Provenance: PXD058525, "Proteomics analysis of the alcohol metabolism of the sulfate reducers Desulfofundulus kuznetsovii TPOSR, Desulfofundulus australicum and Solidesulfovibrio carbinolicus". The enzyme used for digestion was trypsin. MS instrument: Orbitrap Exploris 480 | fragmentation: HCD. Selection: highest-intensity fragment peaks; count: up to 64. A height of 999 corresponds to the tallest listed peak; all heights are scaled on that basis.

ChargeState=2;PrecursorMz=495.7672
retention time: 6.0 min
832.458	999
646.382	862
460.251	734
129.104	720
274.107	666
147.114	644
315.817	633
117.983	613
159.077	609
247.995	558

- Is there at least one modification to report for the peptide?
  No modifications to list.

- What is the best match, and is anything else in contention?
  1) ASDAADKGKK | confident, 99%

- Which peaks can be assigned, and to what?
  147.11 y1, 646.38 y6, 832.46 y8, 460.25 y9^2+, 159.08 b2, 274.11 b3, 129.10 y1-H2O

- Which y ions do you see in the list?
  y1, y6, y8 and y9.

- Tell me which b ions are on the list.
  b2 and b3.